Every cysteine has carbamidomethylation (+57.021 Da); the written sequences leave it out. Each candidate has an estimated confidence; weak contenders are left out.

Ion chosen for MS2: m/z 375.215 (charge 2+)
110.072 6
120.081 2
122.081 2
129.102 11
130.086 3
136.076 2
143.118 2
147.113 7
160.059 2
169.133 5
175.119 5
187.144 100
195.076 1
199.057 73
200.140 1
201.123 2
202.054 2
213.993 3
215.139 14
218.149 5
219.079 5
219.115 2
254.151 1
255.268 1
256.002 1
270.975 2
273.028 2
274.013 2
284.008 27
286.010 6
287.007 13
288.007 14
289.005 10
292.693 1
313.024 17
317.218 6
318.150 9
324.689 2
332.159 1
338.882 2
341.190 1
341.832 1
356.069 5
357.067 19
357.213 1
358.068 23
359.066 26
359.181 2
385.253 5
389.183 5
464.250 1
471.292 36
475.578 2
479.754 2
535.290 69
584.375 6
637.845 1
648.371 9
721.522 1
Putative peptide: TLAM[Oxidation]VAK
Assignment confidence: high, 99%
Mods: oxidation on M4 | Elemental formula: C32H60N8O10S | Calculated mass: 748.4153 Da | Explained intensity: 49% | Cleavages seen: 6 of 6 | Organism: Homo sapiens | Neutral mass: 748.415 Da
What each peak is:
110.072 6 none
120.081 2 none
122.081 2 none
129.102 11 y1-18
130.086 3 y1-17
136.076 2 none
143.118 2 none
147.113 7 y1
160.059 2 none
169.133 5 none
175.119 5 none
187.144 100 a2
195.076 1 none
199.057 73 none
200.140 1 y2-18
201.123 2 y2-17
202.054 2 none
213.993 3 none
215.139 14 b2
218.149 5 y2
219.079 5 none
219.115 2 none
254.151 1 none
255.268 1 none
256.002 1 none
270.975 2 none
273.028 2 none
274.013 2 none
284.008 27 none
286.010 6 none
287.007 13 none
288.007 14 none
289.005 10 none
292.693 1 y6-64(2+)
313.024 17 none
317.218 6 y3
318.150 9 AM[Oxidation]V internal
324.689 2 y6(2+)
332.159 1 none
338.882 2 none
341.190 1 none
341.832 1 none
356.069 5 none
357.067 19 none
357.213 1 none
358.068 23 none
359.066 26 none
359.181 2 none
385.253 5 none
389.183 5 AM[Oxidation]VA internal
464.250 1 y4
471.292 36 y5-64
475.578 2 none
479.754 2 none
535.290 69 y5
584.375 6 y6-64
637.845 1 none
648.371 9 y6
721.522 1 none

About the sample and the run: The sample under study is from Homo sapiens. Digest: trypsin. Which fragmentation method? HCD.